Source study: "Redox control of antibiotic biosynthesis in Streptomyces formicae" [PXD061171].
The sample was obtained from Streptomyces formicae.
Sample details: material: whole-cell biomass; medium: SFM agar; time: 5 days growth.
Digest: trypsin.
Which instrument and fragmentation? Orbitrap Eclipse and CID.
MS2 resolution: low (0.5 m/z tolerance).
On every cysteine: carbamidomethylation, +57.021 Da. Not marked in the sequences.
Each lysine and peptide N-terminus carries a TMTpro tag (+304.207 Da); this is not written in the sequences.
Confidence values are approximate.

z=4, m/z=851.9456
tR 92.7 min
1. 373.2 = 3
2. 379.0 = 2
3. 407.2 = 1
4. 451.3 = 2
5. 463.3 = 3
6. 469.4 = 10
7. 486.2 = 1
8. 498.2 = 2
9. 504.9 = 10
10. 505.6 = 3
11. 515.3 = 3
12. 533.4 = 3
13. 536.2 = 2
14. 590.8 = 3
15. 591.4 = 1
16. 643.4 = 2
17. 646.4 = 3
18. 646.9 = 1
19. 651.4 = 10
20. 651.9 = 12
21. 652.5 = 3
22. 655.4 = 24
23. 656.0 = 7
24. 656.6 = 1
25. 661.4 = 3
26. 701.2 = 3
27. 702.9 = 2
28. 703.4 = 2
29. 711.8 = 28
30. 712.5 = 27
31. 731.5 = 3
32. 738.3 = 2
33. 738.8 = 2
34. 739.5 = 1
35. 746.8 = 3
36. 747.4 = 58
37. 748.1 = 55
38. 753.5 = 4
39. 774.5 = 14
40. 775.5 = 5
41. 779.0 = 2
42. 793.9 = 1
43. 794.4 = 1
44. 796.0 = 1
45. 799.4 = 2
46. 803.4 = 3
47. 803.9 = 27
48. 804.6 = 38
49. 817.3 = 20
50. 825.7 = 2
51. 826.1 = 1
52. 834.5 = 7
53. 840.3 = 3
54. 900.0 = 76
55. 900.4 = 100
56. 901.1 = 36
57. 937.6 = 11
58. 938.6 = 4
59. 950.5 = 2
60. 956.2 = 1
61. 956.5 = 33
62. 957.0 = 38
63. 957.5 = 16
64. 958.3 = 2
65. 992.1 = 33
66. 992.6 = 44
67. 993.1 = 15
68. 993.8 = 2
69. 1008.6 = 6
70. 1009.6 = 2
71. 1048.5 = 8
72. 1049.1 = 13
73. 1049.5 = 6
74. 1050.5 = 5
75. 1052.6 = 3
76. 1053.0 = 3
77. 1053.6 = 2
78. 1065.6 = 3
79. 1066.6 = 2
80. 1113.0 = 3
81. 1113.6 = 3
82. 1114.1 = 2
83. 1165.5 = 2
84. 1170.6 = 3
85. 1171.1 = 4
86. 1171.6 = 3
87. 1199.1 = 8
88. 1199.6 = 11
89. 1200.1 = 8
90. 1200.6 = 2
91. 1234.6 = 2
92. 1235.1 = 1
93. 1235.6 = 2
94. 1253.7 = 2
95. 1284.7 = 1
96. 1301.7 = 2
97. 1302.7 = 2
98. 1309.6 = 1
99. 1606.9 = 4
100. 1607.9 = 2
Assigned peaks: 515.3 = y4 | 651.4 = y11++ | 900.4 = y16++ | 956.5 = y17++ +L | 992.1 = y18++ +A | 1113.0 = y20++ +EL | 1170.6 = y21++ +D | 1199.1 = y22++ +G | 1234.6 = y23++ +A | 463.3 = b2 +GT | 661.4 = b4 +PT | 774.5 = b5 +L | 937.6 = b6 +Y | 469.4 = b6++ | 1008.6 = b7 +A | 504.9 = b7++ | 1065.6 = b8 +G | 655.4 = b10++ +DE | 711.8 = b11++ +L | 747.4 = b12++ +A | 1606.9 = b13 +L | 803.9 = b13++ | 1052.6 = b18++ | 498.2 = y4-NH3 | 775.5 = b5 isotope | 938.6 = b6 isotope | 1009.6 = b7 isotope | 1066.6 = b8 isotope | 1607.9 = b13 isotope
Top hit: GTPTLYAGDELALPDADVPPHLVQDPWGR, probability 98%
Mods: only the fixed ones | Calculated mass: 3403.7373 Da | Matched intensity: 43% | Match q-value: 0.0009 | Protein match: Alpha-glucosidase/glycosyl hydrolase (KY5_0699, A0A291Q2K4) | Protein positions: 363-391 | Neutral mass: 3403.753 Da | Order taken from the database: G1-T2, P3-T4, P14-V18, P19-D25, P26-R29